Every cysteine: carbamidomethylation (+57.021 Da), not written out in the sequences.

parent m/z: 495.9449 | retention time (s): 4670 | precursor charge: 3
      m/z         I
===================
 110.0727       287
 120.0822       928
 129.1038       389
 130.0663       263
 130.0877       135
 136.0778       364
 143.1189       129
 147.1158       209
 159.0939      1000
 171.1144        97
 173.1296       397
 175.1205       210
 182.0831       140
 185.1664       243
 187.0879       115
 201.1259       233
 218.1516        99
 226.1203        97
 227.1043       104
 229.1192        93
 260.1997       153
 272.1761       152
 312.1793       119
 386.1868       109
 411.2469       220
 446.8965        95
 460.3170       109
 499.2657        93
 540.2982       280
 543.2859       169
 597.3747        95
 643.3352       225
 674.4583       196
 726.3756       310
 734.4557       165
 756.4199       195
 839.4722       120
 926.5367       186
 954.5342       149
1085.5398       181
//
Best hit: LSTVMDEIHTVLK
Assignment confidence: very high
PTMs: none | Mass error: +14.8 ppm | Share of listed intensity explained: 31% | Bonds covered: 7 of 12 | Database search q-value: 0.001 | Protein: Cell division cycle and apoptosis regulator protein 1 (CCAR1, Q8IX12) | Position in protein: 1118-1130 | Species: Homo sapiens | Peptide ends: one end was not made by the enzyme | Residues the ladder does not order: L1-S2, T3-V4, D6-I8, T10-V11
Peak identities:
H immonium: 110.0727
y1-H2O: 129.1038
y1-NH3: 130.0877
y1: 147.1158
a2: 173.1296
b2: 201.1259
y2: 260.1997
y7-H2O²⁺: 411.2469
y4: 460.3170
y9²⁺: 543.2859
y5: 597.3747
y11²⁺: 643.3352
y8: 954.5342

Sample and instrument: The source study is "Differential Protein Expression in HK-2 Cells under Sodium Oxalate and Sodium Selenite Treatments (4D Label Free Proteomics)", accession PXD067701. Sample source (organism): Homo sapiens. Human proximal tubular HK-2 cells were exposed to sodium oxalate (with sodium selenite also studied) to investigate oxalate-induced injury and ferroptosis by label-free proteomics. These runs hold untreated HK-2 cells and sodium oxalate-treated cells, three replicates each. Experimental condition: strain: HK-2; material: cells; treatment: sodium oxalate. The protease here was trypsin. The instrument in this experiment was Q Exactive; ions were fragmented by HCD.